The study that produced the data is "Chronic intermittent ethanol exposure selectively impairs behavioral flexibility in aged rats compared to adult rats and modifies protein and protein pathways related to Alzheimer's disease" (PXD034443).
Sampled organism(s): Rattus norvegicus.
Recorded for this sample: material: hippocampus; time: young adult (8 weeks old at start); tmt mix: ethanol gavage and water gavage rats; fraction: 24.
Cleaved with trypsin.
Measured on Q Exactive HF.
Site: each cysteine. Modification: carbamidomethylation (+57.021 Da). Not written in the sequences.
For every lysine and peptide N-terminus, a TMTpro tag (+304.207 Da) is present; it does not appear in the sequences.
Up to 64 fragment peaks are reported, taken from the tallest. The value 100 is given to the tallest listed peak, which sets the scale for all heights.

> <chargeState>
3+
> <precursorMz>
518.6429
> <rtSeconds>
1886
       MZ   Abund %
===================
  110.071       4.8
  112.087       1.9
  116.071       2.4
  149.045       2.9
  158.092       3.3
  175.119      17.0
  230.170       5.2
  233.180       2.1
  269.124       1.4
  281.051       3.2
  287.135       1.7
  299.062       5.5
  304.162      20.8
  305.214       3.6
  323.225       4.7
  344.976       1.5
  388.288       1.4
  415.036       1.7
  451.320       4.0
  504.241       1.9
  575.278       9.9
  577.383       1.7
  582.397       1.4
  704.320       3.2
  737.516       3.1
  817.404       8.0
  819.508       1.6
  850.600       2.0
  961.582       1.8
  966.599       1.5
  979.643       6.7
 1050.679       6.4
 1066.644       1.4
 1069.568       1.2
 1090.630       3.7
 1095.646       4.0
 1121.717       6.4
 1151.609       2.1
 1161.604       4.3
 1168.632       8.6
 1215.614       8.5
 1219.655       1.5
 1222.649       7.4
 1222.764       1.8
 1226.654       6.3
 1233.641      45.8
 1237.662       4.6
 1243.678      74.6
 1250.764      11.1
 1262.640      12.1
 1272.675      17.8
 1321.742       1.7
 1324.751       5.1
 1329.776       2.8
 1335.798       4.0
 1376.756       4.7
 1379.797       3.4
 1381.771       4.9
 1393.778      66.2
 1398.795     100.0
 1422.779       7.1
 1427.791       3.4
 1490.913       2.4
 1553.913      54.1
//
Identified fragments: imm(R-NH3) at 112.087, y1-NH3 at 158.092, y1 at 175.119, y2-NH3 at 287.135, y2 at 304.162, intact tag at 305.214, y4 at 504.241, y5 at 575.278, y6 at 704.320, b1 at 737.516, y7 at 817.404, b2 at 850.600, b3 at 979.643, b4 at 1050.679, b5 at 1121.717, a6 at 1222.764, b6 at 1250.764, b7 at 1379.797, parent at 1553.913
Interpretation: KLEAAEER [0.99]
Mods: only the fixed ones
Calculated monoisotopic mass: 1552.9070 Da
Precursor error: -0.1 ppm
Explained intensity: 27%
Backbone bonds with an ion: 7 of 7
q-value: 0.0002
Measured neutral mass: 1552.907 Da